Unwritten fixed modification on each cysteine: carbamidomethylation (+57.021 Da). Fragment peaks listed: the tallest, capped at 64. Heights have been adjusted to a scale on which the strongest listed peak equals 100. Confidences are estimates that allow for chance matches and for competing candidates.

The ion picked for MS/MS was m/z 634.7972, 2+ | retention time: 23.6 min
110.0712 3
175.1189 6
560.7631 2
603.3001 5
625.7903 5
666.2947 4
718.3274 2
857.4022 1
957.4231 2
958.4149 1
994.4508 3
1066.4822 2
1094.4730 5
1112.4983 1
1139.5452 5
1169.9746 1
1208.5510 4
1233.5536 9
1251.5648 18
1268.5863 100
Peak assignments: 175.12 y1 +R, 603.30 y4 +YQH, 718.33 y5 +D, 1139.55 y8 +QHR, 666.29 b5, 957.42 b7 +YQ, 1094.47 b8 +H, 857.40 y6-NH3, 994.45 y7-NH3, 1066.48 a8, 625.79 prec-H2O++, 1268.59 prec, 110.07 immonium H
Suggested sequence: EQHRDYQHR
Certainty: 0.99
Modified residues: none | Formula: C52H77N21O17 | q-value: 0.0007 | Neutral mass: 1267.580 Da

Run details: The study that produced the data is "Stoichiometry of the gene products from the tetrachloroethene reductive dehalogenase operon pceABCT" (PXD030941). The protease here was trypsin. The data come from Orbitrap Exploris 480.